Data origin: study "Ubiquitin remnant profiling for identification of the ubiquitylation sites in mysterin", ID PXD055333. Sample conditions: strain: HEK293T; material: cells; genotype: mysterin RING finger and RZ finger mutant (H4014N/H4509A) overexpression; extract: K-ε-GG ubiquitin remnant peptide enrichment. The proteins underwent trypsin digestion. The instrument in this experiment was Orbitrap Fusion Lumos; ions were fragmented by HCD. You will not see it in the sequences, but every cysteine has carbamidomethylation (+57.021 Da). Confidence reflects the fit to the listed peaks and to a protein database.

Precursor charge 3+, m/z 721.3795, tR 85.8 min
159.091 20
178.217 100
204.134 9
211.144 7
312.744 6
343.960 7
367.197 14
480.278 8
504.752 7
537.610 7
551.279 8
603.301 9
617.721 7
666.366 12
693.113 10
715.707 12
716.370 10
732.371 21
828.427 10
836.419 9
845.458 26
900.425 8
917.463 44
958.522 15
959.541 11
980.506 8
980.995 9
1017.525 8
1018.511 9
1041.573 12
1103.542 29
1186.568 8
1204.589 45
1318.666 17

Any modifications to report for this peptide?
None.

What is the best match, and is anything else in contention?
KTTAGLCLLTWGGHWLYGK
Probability: 99%

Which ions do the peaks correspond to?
[(1204.589, "y10"), (917.463, "y8"), (1103.542, "y9"), (845.458, "b8"), (732.371, "b7"), (159.091, "imm(W)"), (367.197, "y3"), (666.366, "y5"), (715.707, "parent-17^3+"), (1041.573, "b10-18"), (828.427, "b8-17"), (204.134, "y2"), (1186.568, "y10-18"), (1017.525, "y18^2+"), (480.278, "y4")]